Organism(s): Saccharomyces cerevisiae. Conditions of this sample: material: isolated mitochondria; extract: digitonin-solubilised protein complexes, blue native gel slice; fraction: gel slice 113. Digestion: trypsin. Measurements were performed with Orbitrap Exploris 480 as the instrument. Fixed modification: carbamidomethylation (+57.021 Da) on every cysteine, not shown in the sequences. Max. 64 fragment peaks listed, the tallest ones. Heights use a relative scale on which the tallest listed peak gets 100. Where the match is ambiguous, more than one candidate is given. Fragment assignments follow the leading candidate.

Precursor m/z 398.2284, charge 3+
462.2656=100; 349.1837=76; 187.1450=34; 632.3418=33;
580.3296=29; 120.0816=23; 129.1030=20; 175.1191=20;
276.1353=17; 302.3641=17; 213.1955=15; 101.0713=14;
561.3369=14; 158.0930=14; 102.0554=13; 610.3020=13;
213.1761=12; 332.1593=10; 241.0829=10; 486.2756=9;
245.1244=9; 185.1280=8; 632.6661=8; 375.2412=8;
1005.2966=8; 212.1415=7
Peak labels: {"y1 +R": 175.1191, "y3 +SS": 349.1837, "y4 +I": 462.2656, "y5 +V": 561.3369, "b3 +KVF": 375.2412, "b5 +QE": 632.3418, "y1-NH3": 158.0930, "y2-NH3": 245.1244, "y3-NH3": 332.1593, "b4-NH3": 486.2756, "int. FQ": 276.1353, "immonium Q": 101.0713, "immonium E": 102.0554, "immonium F": 120.0816}
Rank 1: KVFQEVISSR
Match confidence: firm
PTMs: none
Molecular formula: C53H89N15O16
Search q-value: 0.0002
From protein: NADH kinase POS5, mitochondrial (POS5, Q06892)
Protein positions: 189-198
Measured neutral mass: 1191.663 Da